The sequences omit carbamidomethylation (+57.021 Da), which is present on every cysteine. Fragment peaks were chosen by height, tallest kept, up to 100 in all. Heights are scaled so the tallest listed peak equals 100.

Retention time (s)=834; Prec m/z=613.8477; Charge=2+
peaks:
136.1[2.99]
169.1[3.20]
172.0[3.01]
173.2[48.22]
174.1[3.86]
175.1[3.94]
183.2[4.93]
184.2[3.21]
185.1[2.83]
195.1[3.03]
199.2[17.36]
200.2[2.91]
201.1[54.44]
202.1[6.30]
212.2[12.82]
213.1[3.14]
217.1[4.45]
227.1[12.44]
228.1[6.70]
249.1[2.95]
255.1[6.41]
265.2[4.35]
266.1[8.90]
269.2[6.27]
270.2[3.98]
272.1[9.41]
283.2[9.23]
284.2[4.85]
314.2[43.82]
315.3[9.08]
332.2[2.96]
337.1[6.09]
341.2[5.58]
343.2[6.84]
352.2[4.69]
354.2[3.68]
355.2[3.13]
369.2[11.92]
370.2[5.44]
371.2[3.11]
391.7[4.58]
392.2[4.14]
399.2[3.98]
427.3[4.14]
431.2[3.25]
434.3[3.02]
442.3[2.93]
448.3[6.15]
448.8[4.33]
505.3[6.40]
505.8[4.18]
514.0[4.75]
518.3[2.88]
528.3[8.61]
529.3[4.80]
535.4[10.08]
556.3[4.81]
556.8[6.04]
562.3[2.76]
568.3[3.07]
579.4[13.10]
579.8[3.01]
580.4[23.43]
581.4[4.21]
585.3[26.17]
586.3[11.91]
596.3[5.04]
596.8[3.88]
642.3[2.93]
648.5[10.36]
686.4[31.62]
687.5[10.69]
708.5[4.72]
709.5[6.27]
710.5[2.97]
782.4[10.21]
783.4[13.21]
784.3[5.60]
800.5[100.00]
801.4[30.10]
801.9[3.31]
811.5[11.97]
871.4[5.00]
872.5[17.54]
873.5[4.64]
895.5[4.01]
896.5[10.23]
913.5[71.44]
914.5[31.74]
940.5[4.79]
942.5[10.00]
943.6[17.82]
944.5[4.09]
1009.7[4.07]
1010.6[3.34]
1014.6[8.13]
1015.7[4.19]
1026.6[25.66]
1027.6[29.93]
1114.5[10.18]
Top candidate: SIIINTGGQAPR
Match confidence: high, 99%
PTMs: none | Calculated mass: 1225.6779 Da | Precursor mass error: +2.4 ppm | Cleavages seen: 9 of 11 | Residues the ladder does not order: S1-I2, G8-Q9
Ion assignments: [(173.2, "a2"), (175.1, "y1"), (183.2, "b2-H2O"), (201.1, "b2"), (272.1, "y2"), (314.2, "b3"), (343.2, "y3"), (427.3, "b4"), (528.3, "y5"), (568.3, "y6-NH3"), (585.3, "y6"), (586.3, "y6 13C"), (686.4, "y7"), (687.5, "y7 13C"), (782.4, "y8-H2O"), (783.4, "y8-NH3"), (784.3, "y8-NH3 13C"), (800.5, "y8"), (801.4, "y8 13C"), (895.5, "y9-H2O"), (896.5, "y9-NH3"), (913.5, "y9"), (914.5, "y9 13C"), (1009.7, "y10-NH3"), (1010.6, "y10-NH3 13C"), (1026.6, "y10")]

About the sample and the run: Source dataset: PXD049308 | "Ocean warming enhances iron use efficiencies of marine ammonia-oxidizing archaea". The sample was prepared from Nitrosopumilus maritimus SCM1. Proteolysis: trypsin. MS instrument: Orbitrap Fusion. Expect fragment mass errors of up to 0.5 m/z.